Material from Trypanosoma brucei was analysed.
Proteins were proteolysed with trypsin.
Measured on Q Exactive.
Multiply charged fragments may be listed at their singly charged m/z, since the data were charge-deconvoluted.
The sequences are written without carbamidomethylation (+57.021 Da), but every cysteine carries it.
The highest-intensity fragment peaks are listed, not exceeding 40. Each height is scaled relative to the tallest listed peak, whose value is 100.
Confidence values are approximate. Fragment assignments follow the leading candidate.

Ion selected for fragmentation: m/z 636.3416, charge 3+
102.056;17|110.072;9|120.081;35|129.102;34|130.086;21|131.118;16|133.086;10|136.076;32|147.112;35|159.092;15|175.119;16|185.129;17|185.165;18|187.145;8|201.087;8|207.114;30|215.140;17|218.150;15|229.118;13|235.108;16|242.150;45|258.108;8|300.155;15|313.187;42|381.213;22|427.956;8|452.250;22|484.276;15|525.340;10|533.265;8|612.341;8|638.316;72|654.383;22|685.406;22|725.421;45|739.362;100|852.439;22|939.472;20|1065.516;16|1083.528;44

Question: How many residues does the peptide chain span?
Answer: It contains 19 residues.

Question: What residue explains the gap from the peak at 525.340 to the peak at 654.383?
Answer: The gap equals 129.043 and corresponds to glutamate (E), which has a residue mass of 129.043.

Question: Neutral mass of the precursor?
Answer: 1906.003 Da. Working: subtract the proton mass 1.00728 from the m/z, then multiply by 3.

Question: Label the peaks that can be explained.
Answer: 739.362 (y7); 638.316 (y6); 242.150 (b2); 725.421 (b7); 1083.528 (y11); 313.187 (b3); 147.112 (y1); 129.102 (y1-H2O); 136.076 (Y immonium); 207.114 (int AY-CO); 654.383 (b6); 852.439 (y8); 381.213 (y3); 452.250 (y4); 130.086 (y1-NH3); 939.472 (y9); 215.140 (int LT); 185.129 (int AI); 102.056 (E immonium); 1065.516 (y11-H2O); 235.108 (int AY); 218.150 (y2); 300.155 (int VEA); 229.118 (int VE); 525.340 (b5); 258.108 (int GEA); 187.145 (int LT-CO); 201.087 (int EA); 533.265 (y11-H2O++)

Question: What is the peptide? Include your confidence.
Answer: IQAIVEAVGSSLTGEAYAK
Match probability: 0.99

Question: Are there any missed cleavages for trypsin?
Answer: None were missed.

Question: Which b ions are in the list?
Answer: b2, b3, b5, b6 and b7.

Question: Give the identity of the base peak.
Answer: mz=739.362; ion=y7; description=the last 7 residues (TGEAYAK), charge 1+